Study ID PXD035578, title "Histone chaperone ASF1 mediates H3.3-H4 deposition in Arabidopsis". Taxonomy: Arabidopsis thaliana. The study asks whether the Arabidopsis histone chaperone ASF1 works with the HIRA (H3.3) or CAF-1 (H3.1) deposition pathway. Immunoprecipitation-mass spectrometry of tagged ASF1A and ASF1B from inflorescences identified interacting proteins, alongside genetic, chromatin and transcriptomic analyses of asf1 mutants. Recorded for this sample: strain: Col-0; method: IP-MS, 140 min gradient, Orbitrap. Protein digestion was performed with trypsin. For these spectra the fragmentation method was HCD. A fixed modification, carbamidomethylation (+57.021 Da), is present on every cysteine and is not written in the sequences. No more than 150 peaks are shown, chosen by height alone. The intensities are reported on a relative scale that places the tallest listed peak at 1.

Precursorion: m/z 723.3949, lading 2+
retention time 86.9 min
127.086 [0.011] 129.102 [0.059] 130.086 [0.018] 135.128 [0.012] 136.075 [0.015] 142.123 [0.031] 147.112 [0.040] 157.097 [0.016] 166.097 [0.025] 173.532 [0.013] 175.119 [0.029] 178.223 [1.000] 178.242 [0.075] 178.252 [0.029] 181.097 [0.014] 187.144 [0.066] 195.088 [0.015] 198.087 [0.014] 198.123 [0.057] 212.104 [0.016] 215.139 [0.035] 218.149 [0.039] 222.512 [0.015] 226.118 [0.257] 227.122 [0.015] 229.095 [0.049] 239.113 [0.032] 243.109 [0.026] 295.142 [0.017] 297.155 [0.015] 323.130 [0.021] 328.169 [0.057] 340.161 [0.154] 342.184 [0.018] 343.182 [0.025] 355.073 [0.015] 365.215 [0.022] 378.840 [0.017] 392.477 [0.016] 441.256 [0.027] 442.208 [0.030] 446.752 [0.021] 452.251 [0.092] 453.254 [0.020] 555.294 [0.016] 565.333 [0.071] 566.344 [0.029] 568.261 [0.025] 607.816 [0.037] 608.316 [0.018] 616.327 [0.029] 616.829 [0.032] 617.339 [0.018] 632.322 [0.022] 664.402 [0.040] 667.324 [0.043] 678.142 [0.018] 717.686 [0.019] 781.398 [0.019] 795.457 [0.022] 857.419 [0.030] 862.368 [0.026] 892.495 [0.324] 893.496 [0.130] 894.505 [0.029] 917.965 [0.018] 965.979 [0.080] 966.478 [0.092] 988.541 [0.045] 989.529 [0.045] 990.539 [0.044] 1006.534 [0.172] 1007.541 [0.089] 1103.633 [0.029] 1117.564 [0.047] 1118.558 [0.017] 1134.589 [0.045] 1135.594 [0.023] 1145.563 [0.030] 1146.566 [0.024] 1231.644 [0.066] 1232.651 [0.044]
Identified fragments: 147.112 y1, 218.149 y2, 365.215 y3, 452.251 y4, 565.333 y5, 664.402 y6, 892.495 y8, 446.752 y8++, 1006.534 y9, 1134.589 y10, 1231.644 y11, 616.327 y11++, 215.139 b2, 129.102 y1-H2O, 130.086 y1-NH3, 1117.564 y10-NH3, 607.816 y11-NH3++, 187.144 a2, 328.169 internal PMV, 340.161 internal PQN, 442.208 internal NPMV, 667.324 internal PQNPMV, 453.254 y4 isotope, 608.316 y11-NH3++ isotope, 616.829 y11++ isotope, 893.496 y8 isotope, 894.505 y8 2nd isotope, 1007.541 y9 isotope, 1135.594 y10 isotope, 1232.651 y11 isotope
Hits:
- ITPQNPMVISFAK | 0.99
Formula: C66H108N16O18S; Theoretical neutral mass: 1444.7748 Da; Cleavages seen: 10 of 12; Observed mass: 1444.775 Da